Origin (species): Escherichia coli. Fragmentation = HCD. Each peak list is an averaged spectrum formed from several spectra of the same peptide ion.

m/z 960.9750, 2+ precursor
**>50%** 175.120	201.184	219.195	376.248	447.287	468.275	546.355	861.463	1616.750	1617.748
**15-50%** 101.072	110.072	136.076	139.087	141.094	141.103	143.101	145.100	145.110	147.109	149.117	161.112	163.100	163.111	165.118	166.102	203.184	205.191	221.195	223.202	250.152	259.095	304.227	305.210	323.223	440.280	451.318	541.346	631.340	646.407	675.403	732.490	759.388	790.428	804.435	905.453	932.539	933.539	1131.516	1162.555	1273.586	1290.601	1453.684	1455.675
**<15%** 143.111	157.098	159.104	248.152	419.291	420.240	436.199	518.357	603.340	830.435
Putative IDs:
* [+304.2054]-YYQAADDILQTC[+57.0215]R | high
Chemical formula: C76[13C]7H129N22[15N]O27S | Calculated mass: 1919.9354 Da | Share of listed intensity explained: 29% | Stretches of unproven order: A5-D6, I8-Q10, T11-C12
Peak annotations: [(101.07, "imm Q"), (136.08, "imm Y"), (175.12, "y1"), (305.21, "tag ion"), (436.20, "y3"), (440.28, "a1"), (468.28, "b1"), (603.34, "a2"), (631.34, "b2"), (759.39, "b3"), (790.43, "y6"), (830.44, "b4"), (905.45, "y7"), (1131.52, "b7"), (1162.56, "y10"), (1273.59, "y11-17"), (1290.60, "y11"), (1453.68, "y12")]